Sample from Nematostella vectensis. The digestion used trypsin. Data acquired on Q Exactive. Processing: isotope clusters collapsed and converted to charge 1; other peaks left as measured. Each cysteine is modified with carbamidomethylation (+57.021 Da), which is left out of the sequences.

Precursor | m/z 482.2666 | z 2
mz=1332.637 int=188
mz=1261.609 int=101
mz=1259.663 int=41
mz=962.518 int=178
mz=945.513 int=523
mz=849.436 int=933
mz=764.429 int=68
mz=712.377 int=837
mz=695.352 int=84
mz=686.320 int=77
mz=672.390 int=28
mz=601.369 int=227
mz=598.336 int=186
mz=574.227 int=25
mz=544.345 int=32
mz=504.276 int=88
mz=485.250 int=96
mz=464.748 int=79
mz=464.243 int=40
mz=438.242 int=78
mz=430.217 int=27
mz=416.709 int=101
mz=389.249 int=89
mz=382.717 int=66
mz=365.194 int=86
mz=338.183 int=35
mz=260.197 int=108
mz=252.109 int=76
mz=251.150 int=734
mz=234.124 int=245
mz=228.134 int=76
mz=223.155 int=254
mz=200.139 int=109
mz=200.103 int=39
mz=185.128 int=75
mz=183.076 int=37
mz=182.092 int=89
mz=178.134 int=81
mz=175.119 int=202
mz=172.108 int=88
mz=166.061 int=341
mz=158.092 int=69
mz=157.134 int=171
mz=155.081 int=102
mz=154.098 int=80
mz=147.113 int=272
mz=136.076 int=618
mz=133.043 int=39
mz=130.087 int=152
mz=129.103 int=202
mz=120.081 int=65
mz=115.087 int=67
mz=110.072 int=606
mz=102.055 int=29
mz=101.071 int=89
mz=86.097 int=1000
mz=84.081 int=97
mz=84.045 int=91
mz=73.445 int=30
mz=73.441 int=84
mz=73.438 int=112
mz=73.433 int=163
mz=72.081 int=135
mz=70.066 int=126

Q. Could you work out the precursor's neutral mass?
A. 962.519 Da, obtained as 2 × (m/z − 1.00728).

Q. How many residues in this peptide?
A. A total of 9 residues.

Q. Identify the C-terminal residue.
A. Lysine, K.

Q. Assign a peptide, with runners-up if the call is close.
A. QAYGNGLLK 90%

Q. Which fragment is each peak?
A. [(86.097, "Imm-L/I"), (136.076, "Imm-Y"), (147.113, "y1"), (601.369, "y6"), (129.103, "y1-H2O"), (130.087, "y1-NH3"), (260.197, "y2"), (84.081, "Imm-K-NH3"), (84.045, "Imm-Q-NH3"), (101.071, "a1"), (182.092, "b2-H2O"), (172.108, "a2"), (686.320, "b7-H2O"), (764.429, "y7"), (382.717, "y7^2"), (200.103, "b2"), (183.076, "b2-NH3"), (544.345, "y5"), (574.227, "b6-NH3")]

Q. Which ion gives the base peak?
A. Peak at m/z 86.097, assigned Imm-L/I: the immonium ion of leucine or isoleucine.